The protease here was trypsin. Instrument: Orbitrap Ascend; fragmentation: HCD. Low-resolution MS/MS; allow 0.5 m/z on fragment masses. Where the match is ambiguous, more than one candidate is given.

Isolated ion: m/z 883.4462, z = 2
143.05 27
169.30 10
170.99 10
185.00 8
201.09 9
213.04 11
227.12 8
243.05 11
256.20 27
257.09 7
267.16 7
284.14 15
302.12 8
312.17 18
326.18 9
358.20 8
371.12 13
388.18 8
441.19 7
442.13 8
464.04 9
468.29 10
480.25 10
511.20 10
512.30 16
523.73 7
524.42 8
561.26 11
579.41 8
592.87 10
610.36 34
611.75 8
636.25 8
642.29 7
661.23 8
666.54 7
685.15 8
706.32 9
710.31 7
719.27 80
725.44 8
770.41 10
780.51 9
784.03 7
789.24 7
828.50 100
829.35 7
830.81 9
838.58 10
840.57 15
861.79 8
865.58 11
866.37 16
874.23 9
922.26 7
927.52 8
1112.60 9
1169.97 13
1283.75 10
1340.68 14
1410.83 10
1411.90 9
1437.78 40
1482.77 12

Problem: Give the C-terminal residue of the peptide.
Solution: Arginine [R].

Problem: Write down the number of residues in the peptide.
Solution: 21 residues in total.

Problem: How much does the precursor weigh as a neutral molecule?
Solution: Using (m/z − 1.00728) × 2, the mass is 1764.878 Da.

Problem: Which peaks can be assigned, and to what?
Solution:
828.50 → y8
719.27 → y17^2
1437.78 → y17
143.05 → a2
312.17 → b4-NH3
512.30 → a7
1340.68 → y16
561.26 → y5
1283.75 → y15
1112.60 → y12
636.25 → b9-H2O
927.52 → y9
579.41 → b8-H2O
710.31 → y17-H2O^2
829.35 → y8 M+1
642.29 → y15^2

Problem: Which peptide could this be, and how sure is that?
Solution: AVGTPGGGGGGAVPGISAMSR(+10) [99%]

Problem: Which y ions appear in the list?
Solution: y5, y8, y9, y12, y15, y16 and y17.